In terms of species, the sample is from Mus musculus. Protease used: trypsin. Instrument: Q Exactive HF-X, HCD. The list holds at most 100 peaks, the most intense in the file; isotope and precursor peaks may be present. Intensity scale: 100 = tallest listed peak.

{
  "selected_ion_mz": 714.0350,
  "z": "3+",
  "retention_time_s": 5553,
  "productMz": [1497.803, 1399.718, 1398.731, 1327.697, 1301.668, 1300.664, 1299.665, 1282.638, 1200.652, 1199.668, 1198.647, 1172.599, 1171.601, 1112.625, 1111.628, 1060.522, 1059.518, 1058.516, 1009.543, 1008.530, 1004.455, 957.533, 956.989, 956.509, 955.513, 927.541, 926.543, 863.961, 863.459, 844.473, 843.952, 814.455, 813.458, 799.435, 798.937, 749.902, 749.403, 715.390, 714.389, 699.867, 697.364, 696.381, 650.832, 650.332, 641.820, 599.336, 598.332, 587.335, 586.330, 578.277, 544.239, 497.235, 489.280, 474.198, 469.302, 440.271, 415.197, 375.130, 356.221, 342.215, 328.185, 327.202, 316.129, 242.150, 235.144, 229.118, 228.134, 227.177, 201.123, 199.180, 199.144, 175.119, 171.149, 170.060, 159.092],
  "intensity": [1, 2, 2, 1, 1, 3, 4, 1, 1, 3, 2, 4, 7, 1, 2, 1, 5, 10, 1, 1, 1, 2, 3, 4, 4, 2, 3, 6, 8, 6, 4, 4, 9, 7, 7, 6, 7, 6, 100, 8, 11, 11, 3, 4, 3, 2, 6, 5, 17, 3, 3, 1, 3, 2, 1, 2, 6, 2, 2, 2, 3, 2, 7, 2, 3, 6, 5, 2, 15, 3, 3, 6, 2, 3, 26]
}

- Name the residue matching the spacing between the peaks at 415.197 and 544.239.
  The spacing of 129.042 matches glutamate (E), whose residue mass is 129.043.

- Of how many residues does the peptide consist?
  18 residues in total.

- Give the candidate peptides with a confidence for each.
  - DLWEVVVQICSVSNQHKR - very strong

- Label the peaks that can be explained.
  175.119  y1
440.271  y3
955.513  y8
1058.516  y9
1171.601  y10
1299.665  y11
650.332  y11^2+
1398.731  y12
699.867  y12^2+
1497.803  y13
749.403  y13^2+
798.937  y14^2+
863.459  y15^2+
956.509  y16^2+
229.118  b2
415.197  b3
544.239  b4
1282.638  y11-NH3
641.820  y11-NH3^2+
201.123  a2
171.149  internal VV-CO
199.144  internal VV
228.134  internal VQ
242.150  internal QI
316.129  internal WE
327.202  internal VVQ
328.185  internal EVV
159.092  W immonium
650.832  y11^2+ M+1
749.902  y13^2+ M+1
799.435  y14^2+ M+1
863.961  y15^2+ M+1
1059.518  y9 M+1
1060.522  y9 M+2
1172.599  y10 M+1
1300.664  y11 M+1
1301.668  y11 M+2

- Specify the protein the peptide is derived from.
  Integrator complex subunit 8 (Ints8, Q80V86), residues 716 to 733.